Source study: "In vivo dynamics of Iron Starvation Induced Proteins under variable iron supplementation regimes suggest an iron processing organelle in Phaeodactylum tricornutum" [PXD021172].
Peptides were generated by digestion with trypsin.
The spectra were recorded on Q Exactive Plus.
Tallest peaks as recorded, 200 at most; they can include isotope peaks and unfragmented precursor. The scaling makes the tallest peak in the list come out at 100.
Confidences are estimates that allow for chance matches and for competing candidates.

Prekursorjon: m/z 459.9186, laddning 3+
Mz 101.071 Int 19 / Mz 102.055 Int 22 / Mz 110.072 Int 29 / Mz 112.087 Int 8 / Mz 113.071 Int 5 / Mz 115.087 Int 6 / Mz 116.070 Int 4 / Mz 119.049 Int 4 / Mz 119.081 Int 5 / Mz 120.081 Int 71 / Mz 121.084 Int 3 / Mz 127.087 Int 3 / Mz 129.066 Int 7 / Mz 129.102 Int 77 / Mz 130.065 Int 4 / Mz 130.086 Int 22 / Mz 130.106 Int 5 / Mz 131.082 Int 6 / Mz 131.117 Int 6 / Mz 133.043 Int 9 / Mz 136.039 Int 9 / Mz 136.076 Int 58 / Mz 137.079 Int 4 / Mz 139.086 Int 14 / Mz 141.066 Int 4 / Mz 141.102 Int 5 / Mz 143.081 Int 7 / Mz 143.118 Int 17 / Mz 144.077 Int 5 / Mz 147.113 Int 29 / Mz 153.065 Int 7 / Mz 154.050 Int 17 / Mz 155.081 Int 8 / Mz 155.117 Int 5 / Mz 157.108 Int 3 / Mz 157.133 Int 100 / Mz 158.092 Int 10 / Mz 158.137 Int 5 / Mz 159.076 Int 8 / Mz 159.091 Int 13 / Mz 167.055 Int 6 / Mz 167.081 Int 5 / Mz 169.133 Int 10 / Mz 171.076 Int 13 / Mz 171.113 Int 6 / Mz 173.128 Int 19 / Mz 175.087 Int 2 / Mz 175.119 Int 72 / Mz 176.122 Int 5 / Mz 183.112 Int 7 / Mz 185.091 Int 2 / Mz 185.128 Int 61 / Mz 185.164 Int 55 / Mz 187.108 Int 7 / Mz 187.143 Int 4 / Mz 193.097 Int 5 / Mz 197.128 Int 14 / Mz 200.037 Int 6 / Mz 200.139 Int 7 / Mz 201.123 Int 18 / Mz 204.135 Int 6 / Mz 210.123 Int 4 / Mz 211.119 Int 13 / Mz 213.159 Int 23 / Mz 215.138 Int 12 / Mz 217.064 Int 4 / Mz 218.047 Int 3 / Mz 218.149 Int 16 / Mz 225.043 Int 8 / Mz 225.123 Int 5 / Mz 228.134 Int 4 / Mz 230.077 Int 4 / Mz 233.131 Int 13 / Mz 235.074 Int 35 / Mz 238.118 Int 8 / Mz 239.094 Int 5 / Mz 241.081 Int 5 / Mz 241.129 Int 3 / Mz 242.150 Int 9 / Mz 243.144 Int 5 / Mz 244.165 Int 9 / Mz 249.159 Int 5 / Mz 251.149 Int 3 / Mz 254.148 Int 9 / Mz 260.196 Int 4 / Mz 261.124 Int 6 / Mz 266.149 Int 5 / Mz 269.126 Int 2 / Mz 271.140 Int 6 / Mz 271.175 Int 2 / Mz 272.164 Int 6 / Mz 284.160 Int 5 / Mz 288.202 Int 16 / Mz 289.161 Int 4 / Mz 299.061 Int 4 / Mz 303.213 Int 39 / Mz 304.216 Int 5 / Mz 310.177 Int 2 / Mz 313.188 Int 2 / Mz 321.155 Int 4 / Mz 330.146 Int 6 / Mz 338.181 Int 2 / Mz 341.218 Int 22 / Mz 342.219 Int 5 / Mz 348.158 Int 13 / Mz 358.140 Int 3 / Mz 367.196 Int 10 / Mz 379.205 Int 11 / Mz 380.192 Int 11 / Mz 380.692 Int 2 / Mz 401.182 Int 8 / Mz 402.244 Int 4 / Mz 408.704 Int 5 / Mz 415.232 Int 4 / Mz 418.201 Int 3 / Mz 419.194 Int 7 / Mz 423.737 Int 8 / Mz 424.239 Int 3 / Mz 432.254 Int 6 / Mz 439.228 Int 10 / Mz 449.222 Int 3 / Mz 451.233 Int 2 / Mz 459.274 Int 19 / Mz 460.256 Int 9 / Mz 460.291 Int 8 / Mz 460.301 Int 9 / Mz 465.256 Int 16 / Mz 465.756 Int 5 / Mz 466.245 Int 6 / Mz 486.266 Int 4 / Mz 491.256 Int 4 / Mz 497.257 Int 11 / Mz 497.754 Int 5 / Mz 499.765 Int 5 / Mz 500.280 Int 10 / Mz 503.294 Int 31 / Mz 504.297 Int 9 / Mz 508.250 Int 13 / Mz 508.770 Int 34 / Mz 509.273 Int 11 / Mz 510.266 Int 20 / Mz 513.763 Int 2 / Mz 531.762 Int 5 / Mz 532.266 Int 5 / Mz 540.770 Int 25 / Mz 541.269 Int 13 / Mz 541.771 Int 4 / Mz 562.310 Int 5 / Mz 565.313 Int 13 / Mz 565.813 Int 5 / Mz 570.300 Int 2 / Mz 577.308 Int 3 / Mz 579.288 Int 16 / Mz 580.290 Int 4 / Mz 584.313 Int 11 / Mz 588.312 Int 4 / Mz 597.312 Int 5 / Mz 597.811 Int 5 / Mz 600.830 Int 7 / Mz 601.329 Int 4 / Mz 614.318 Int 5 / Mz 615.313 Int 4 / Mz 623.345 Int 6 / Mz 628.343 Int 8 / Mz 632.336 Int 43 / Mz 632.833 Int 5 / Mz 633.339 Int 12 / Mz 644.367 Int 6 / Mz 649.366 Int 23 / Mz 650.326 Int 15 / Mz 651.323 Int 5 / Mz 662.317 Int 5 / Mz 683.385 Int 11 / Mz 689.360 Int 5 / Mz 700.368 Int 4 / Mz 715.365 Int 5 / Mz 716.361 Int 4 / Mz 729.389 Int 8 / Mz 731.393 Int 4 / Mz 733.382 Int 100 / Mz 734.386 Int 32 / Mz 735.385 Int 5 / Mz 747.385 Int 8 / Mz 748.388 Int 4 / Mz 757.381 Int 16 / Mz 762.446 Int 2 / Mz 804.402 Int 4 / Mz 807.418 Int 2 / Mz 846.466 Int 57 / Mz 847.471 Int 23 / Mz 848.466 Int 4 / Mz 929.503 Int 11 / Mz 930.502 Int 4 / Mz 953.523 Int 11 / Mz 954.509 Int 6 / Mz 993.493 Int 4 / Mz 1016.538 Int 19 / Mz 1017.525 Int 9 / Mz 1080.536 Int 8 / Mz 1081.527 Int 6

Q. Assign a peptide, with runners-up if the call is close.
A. IALSM[Oxidation]ITEAEKR (secure)

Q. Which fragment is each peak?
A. 175.119 y(1)+, 303.213 y(2)+, 432.254 y(3)+, 503.294 y(4)+, 632.336 y(5)+, 733.382 y(6)+, 367.196 y(6)++, 846.466 y(7)+, 423.737 y(7)++, 993.493 y(8)+, 497.257 y(8)++, 1080.536 y(9)+, 540.770 y(9)++, 597.312 y(10)++, 185.128 b(2)+, 157.108 y(1)-H2O+, 158.092 y(1)-NH3+, 415.232 y(3)-NH3+, 486.266 y(4)-NH3+, 243.144 y(4)-H2O++, 614.318 y(5)-H2O+, 615.313 y(5)-NH3+, 715.365 y(6)-H2O+, 929.503 y(8)-CH4SO+, 465.256 y(8)-CH4SO++, 1016.538 y(9)-CH4SO+, 508.770 y(9)-CH4SO++, 531.762 y(9)-H2O++, 565.313 y(10)-CH4SO++, 588.312 y(10)-H2O++, 157.133 a(2)+, 330.146 int. LSM[Oxidation]-H2O, 348.158 int. LSM[Oxidation], 419.194 int. ALSM[Oxidation], 102.055 imm E, 112.087 imm R-NH3, 158.137 a(2)+ iso1, 176.122 y(1)+ iso1, 304.216 y(2)+ iso1, 424.239 y(7)++ iso1, 465.756 y(8)-CH4SO++ iso1, 497.754 y(8)++ iso1, 504.297 y(4)+ iso1, 509.273 y(9)-CH4SO++ iso1, 532.266 y(9)-H2O++ iso1, 541.269 y(9)++ iso1, 541.771 y(9)++ iso2, 565.813 y(10)-CH4SO++ iso1, 597.811 y(10)++ iso1, 633.339 y(5)+ iso1, 734.386 y(6)+ iso1, 735.385 y(6)+ iso2, 847.471 y(7)+ iso1, 930.502 y(8)-CH4SO+ iso1
Another precursor seems to contribute: TRLEQEIATYR [z=3] - 338.181 y(2)+, 439.228 y(3)+, 500.280 b(4)+, 510.266 y(4)+, 628.343 b(5)+, 757.381 b(6)+